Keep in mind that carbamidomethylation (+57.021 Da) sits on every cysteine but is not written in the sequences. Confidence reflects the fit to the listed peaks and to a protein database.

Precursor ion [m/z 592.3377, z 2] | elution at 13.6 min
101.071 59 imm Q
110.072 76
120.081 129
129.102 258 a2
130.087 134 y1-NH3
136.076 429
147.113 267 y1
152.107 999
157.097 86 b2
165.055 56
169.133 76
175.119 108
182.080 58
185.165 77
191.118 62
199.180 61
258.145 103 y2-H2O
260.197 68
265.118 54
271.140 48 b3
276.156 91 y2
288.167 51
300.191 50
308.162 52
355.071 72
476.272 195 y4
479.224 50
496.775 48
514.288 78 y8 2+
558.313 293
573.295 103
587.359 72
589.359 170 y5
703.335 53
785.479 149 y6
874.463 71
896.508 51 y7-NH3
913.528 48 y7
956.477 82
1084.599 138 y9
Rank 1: VGNQK[Crotonyl]LSLEK [99%]
Molecular formula: C52H90N14O17
Error: +0.0 ppm
Bonds covered: 8 of 9
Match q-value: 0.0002
Protein match: Protein YdgA (ydgA, P77804)
Residues: 232-241
Protein's organism: Escherichia coli

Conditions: Taxonomy: Escherichia coli. The study asks whether lysine crotonylation occurs in Escherichia coli and how the crotonyltransferase YjgM affects polymyxin resistance through crotonylation of PmrA. Crotonylated peptides were enriched from whole-cell protein digests and analysed by LC-MS/MS. Only one wild-type run is deposited here. Sample conditions: material: whole-cell protein; genotype: wild type; extract: crotonyl-lysine peptide enrichment. Cleavage enzyme: trypsin. Instrument used: Q Exactive. Fragmentation used: HCD.